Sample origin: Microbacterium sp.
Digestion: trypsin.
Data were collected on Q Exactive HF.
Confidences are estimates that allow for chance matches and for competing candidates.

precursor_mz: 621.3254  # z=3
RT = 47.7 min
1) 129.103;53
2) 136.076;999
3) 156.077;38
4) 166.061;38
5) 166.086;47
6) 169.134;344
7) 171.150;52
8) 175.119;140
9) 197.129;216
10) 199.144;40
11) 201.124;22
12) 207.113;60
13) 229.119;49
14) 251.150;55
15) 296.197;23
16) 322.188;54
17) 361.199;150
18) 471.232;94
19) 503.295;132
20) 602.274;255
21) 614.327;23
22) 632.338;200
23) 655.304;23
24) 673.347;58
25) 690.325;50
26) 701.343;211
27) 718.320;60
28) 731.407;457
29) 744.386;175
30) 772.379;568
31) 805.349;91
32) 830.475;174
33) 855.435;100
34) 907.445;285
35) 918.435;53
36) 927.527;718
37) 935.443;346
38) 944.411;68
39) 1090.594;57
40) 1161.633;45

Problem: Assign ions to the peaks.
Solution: Imm-Y at 136.076, y8 at 927.527, b8 at 772.379, y6 at 731.407, b9 at 935.443, int(PV-28) at 169.134, a9 at 907.445, b6 at 602.274, int(PV) at 197.129, b7 at 701.343, y5 at 632.338, a8 at 744.386, y7 at 830.475, y1 at 175.119, y4 at 503.295, b5 at 471.232, a7 at 673.347, y9 at 1090.594, int(VV-28) at 171.150, int(VE) at 229.119, y10 at 1161.633, int(VV) at 199.144, y5-18 at 614.327, int(PVV) at 296.197, int(TV) at 201.124

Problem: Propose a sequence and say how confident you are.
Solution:
#1 RAGGEMVAYPVVETVQR (0.99)

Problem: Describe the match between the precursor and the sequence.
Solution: The calculated m/z equals 621.3245; accordingly, the error equals +1.5 ppm.

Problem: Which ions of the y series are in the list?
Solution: y1, y4, y5, y6, y7, y8, y9 and y10.

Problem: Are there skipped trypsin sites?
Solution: n = 1; after R1.